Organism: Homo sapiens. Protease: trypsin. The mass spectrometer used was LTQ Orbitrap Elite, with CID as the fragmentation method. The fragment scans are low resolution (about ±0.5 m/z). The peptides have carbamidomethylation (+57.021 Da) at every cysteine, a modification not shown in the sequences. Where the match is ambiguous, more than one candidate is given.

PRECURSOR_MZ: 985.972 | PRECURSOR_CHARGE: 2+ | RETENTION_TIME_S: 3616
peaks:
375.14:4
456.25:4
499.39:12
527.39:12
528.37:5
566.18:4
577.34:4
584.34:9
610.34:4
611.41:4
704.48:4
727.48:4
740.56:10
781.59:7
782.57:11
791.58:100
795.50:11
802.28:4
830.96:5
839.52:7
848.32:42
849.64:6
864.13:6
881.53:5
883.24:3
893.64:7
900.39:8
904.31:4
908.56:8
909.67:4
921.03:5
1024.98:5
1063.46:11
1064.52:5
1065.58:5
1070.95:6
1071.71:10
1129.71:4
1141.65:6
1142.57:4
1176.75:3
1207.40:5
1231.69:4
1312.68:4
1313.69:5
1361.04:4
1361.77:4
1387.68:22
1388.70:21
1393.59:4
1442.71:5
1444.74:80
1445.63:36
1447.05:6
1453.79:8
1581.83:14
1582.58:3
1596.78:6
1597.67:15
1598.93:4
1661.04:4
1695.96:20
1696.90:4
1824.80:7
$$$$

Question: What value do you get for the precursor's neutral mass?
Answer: Result 1969.929 Da; calc: (m/z − 1.00728) × 2.

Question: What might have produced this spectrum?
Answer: YLIHGPNLYCYSDVEK [confident, 99%]

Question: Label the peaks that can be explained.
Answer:
y3	375.14
y5	577.34
y6	740.56
y7	900.39
y8	1063.46
y9	1176.75
y11	1387.68
y12	1444.74
y13	1581.83
y13²⁺	791.58
y14²⁺	848.32
b4	527.39
b5	584.34
b7	795.50
b8	908.56
b9	1071.71
b10	1231.69
b13	1596.78
b14	1695.96
b15	1824.80
y13-H2O²⁺	782.57
a4	499.39
a12	1453.79
b4+i	528.37
b8+i	909.67
y8+i	1064.52
y11+i	1388.70
y12+i	1445.63
b14+i	1696.90

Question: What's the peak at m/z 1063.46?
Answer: Ion: y8. m/z: 1063.46. Corresponds to the last 8 residues (YCYSDVEK), charge 1+.